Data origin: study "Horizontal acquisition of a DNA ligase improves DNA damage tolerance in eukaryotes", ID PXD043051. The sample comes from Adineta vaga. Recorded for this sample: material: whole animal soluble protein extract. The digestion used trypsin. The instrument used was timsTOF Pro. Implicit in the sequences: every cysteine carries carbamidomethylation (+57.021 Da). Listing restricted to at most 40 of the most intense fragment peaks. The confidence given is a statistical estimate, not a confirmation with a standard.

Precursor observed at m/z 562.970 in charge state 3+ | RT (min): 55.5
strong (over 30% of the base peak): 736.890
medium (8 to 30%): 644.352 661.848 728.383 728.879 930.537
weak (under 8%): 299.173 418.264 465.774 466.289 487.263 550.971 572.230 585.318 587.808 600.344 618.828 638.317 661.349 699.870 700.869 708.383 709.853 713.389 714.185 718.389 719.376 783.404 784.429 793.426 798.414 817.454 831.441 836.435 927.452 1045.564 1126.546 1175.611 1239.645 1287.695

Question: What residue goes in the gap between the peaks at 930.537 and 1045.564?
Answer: The interval measures 115.027 and matches aspartate (D), residue mass 115.027.

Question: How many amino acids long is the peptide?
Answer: 15 residues.

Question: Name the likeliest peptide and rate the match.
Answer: TLGQLEDLRDQALSK - 0.99

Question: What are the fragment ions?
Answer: 299.173 internal-LGQ, 418.264 y4, 465.774 y8^2+, 587.808 y10^2+, 644.352 y11^2+, 661.349 y6, 661.848 b12-H2O^2+, 699.870 y12-NH3^2+, 708.383 y12^2+, 718.389 b13-H2O^2+, 728.383 y13-NH3^2+, 728.879 y13-NH3^2+ iso1, 736.890 y13^2+, 784.429 y14-H2O^2+, 793.426 y14^2+, 817.454 y7, 930.537 y8, 1045.564 y9, 1287.695 y11

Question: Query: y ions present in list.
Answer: y4, y6, y7, y8, y9, y10, y11, y12, y13 and y14.

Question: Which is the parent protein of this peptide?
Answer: Myosin heavy chain (QVE165_LOCUS18469, A0A814LPC1, Adineta steineri), residues 777 to 791 (shared; other genes: 12).

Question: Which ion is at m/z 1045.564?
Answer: The annotation at m/z 1045.564 is y9, which stands for the last 9 residues (DLRDQALSK), charge 1+.

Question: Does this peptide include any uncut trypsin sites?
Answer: No cut occurred after R9, so the count is 1.